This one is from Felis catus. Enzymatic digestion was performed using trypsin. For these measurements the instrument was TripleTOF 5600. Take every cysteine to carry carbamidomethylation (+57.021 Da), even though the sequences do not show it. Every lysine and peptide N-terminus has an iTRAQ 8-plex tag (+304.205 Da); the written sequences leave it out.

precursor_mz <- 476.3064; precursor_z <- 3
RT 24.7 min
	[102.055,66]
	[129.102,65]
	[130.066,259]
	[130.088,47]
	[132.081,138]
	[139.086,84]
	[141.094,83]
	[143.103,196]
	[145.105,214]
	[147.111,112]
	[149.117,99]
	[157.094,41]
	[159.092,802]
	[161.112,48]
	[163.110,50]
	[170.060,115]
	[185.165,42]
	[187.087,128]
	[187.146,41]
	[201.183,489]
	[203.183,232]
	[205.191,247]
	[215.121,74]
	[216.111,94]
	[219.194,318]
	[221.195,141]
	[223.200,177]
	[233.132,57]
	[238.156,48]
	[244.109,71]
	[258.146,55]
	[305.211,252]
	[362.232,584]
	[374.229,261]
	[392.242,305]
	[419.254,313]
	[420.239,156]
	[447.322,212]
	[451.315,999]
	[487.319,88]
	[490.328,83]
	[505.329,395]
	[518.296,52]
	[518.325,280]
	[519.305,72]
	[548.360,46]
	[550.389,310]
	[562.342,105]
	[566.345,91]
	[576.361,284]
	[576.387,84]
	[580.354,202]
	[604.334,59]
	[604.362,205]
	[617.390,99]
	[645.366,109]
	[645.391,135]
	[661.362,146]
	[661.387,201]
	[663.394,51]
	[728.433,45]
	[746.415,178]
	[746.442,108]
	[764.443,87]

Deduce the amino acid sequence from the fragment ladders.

The precursor is at m/z 476.3064, its charge is 3+, and its neutral mass is 1425.897 Da.

Reading from the N-terminal end, the b series starts at a proton (1.007):
b1 392.242: +391.235 = S with the terminal +304.21
b2 505.329: +113.087 = L/I
b3 576.361: +71.032 = A
b4 663.394: +87.033 = S
b5 764.443: +101.049 = T
From the last b ion to the whole peptide (MH+, less water): 644.45 = an unread stretch

Putting the steps together: SLAST<644.45>. This is not a full sequence. L stands for leucine or isoleucine, which have the same mass.

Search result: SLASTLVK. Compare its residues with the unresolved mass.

644.45 = LVK(+304.21) (calculated 644.453)
Its calculated mass is 1425.902 Da, and the precursor gives 1425.897.

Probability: 0.99
Annotation:
y1 451.315
y2 550.389
b1 392.242
b2 505.329
b3 576.361
b4 663.394
b5 764.443
b2-H2O 487.319
b4-H2O 645.391
b5-H2O 746.442
a3 548.360
cleaved tag 305.211